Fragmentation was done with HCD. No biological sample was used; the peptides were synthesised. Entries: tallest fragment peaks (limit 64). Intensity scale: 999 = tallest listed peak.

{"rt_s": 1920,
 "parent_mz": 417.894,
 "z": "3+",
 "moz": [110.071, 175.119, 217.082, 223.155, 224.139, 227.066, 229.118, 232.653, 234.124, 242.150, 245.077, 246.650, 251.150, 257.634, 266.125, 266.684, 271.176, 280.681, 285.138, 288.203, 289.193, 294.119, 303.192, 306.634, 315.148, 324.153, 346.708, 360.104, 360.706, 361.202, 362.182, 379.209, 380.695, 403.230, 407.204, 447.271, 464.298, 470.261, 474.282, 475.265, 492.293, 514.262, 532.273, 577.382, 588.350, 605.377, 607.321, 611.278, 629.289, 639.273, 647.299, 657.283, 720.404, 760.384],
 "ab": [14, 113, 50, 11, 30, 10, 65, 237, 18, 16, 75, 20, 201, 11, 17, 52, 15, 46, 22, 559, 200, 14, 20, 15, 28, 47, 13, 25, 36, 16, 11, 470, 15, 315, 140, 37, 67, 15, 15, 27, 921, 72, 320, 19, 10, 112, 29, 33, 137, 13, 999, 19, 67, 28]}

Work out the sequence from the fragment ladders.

The 3+ precursor at m/z 417.894 corresponds to a neutral mass of 1250.660 Da.

The y-ion series, read from the C-terminus, with a start of 19.018 (water plus a proton):
y1 175.119: +156.101 = R
y2 288.203: +113.084 = L/I
y3 403.230: +115.027 = D
y4 532.273: +129.043 = E
y5 647.299: +115.026 = D
y6 760.384: +113.085 = L/I
The whole peptide (MH+) lies 491.28 above the last y ion, matching an unassigned stretch

b-ion series, N-terminus onward, starting at 1.007 (a proton):
b2 251.150: +250.143 = possibly H + L/I (order not shown)
b3 379.209: +128.059 = Q
b4 492.293: +113.084 = L/I
b5 605.377: +113.084 = L/I
b6 720.404: +115.027 = D

What the steps support is [gap 250.143]QLLDEDLR; they leave the rest open. Each L may be isoleucine.

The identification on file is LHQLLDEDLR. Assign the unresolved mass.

250.143 Da is LH, whose residues add up to 250.143.
Total: 1250.662 Da calculated, 1250.660 Da from the precursor.

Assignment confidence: 99%
Assignments:
- y1, 175.12
- y2, 288.20
- y3, 403.23
- y4, 532.27
- y5, 647.30
- y5²⁺, 324.15
- y6, 760.38
- y6²⁺, 380.70
- b2, 251.15
- b3, 379.21
- b4, 492.29
- b4²⁺, 246.65
- b5, 605.38
- b5²⁺, 303.19
- b6, 720.40
- b6²⁺, 360.71
- y2-NH3, 271.18
- y4-H2O, 514.26
- y4-H2O²⁺, 257.63
- y5-H2O, 629.29
- y5-H2O²⁺, 315.15
- b3-H2O, 361.20
- b3-NH3, 362.18
- b4-H2O, 474.28
- b4-NH3, 475.27
- b5-NH3, 588.35
- a2, 223.16
- a4, 464.30
- a5, 577.38
- int. DE-CO, 217.08
- int. DE-H2O, 227.07
- int. LD, 229.12
- int. QL, 242.15
- int. DE, 245.08
- int. HQ, 266.13
- int. DED, 360.10
- int. QLLD, 470.26
- imm H, 110.07